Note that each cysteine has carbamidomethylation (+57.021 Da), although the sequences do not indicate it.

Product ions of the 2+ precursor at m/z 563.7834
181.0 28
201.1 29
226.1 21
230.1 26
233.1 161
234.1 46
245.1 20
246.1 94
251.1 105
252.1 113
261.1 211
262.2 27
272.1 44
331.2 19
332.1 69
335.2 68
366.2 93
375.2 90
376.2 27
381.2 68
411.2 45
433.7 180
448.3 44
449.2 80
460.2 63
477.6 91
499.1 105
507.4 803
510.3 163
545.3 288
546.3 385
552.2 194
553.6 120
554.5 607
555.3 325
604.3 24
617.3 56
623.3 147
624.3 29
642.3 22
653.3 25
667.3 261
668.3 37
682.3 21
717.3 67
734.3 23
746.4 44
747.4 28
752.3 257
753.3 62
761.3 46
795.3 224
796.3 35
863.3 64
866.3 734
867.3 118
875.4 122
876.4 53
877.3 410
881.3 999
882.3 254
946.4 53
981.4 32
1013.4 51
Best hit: IFAQDGEGQR(+6)
Assignment confidence: secure, 99%
PTMs: a heavy SILAC label on R10
Molecular formula: C41[13C]6H73N15O17
Precursor mass error: +1.1 ppm
Share of listed intensity explained: 44%
Source protein: Filamin-B (FLNB, O75369)
Observed mass: 1125.552 Da
Order not fixed by the main ion series: G6-E7, G8-Q9
Peaks accounted for: y_9²⁺ = 507.4; y_8 = 866.3; parent-H2O²⁺ = 554.5; y_6 = 667.3; y_7 = 795.3; b_2 = 261.1; y_5 = 552.2; y_8²⁺ = 433.7; a_2 = 233.1; y_8+i = 867.3; y_3 = 366.2; b_3 = 332.1; b_4 = 460.2; b_9 = 946.4; y_9 = 1013.4; b_7 = 761.3; y_6+i = 668.3; y_7+i = 796.3; y_1 = 181.0; a_6 = 604.3

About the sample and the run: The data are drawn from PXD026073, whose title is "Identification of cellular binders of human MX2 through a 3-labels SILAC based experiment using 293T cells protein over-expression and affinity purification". The sample derives from Homo sapiens. Conditions of this sample: strain: 293T; material: cell lysate; extract: streptavidin affinity purification. The digest was prepared with trypsin. The spectra were recorded on LTQ Orbitrap Velos. Fragment masses are of low resolution, good to about 0.5 m/z.